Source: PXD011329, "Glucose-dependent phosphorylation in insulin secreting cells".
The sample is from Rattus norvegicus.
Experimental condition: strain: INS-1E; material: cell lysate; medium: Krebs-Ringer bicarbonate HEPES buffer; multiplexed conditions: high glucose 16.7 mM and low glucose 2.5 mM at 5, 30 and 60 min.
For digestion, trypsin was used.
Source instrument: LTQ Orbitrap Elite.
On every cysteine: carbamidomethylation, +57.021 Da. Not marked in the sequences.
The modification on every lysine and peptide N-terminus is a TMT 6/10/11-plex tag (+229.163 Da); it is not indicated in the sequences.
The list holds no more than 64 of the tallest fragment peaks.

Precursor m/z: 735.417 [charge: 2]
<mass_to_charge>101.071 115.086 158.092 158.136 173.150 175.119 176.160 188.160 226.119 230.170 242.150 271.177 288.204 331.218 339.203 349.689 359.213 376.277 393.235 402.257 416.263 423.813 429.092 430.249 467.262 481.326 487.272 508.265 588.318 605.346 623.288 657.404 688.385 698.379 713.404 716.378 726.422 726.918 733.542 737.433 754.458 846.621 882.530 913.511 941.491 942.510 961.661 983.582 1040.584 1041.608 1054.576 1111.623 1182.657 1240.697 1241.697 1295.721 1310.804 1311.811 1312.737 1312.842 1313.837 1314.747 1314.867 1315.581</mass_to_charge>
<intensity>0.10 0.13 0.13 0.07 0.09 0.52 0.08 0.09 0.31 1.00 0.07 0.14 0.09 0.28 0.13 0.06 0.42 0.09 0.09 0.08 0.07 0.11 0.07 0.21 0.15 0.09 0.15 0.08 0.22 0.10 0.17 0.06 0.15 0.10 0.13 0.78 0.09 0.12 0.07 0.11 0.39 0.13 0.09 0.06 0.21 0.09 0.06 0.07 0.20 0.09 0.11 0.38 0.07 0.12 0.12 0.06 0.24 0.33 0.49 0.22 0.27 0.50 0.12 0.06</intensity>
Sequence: EAGTQPQLQIR
Reliability: 99%
Alternatives: -
Elemental formula: C60[13C]4H109N18[15N]O20; Calculated monoisotopic mass: 1468.8201 Da; Intensity explained: 57%; Backbone bonds with an ion: 10 of 10; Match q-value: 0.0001; From protein: Hypoxia up-regulated protein 1 (Hyou1, Q63617); Residues: 252-262; Organism: Rattus norvegicus
Peaks accounted for: y_1 175.119 | y_2 288.204 | y_3 416.263 | y_5 657.404 | y_6 754.458 | y_9 1040.584 | y_10 1111.623 | b_1 359.213 | b_2 430.249 | b_3 487.272 | b_4 588.318 | b_5 716.378 | b_7 941.491 | b_8 1054.576 | b_10 1295.721 | y_1-NH3 158.092 | y_2-NH3 271.177 | y_6-NH3 737.433 | a_1 331.218 | a_2 402.257 | a_5 688.385 | internal-QP 226.119 | internal-QL 242.150 | internal-PQL 339.203 | internal-QPQL 467.262 | imm. Q 101.071 | whole tag 230.170